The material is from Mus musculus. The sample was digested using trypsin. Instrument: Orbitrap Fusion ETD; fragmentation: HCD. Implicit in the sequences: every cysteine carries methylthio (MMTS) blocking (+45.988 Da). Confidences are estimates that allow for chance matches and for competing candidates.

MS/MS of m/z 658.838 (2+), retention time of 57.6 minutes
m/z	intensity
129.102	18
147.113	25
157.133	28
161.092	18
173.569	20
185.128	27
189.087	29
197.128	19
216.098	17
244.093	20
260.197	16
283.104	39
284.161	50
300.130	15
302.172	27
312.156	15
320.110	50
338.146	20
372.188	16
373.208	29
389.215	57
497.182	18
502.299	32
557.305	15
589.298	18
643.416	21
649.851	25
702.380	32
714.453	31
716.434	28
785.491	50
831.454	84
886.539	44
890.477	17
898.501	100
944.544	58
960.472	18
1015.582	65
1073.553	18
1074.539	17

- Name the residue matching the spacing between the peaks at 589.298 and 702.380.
  For a gap of 113.082, the match is leucine or isoleucine (L/I), with residue mass 113.084.

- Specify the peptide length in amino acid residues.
  12 amino acid residues.

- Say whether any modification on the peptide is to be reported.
  No modification to report.

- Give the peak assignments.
  898.501 = y8; 389.215 = y3; 320.110 = b3; 702.380 = y6; 147.113 = y1; 589.298 = y5; 129.102 = y1-H2O; 372.188 = y3-NH3

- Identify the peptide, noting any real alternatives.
  CGLVPVLAENQK
Probability: 0.99
Other candidates: none
Likely interfering peptide: TSIAIDTIINQK/2 at m/z 658.87, with 189.087 = b2; 302.172 = b3; 373.208 = b4; 502.299 = y4; 716.434 = y6; 831.454 = y7; 944.544 = y8; 1015.582 = y9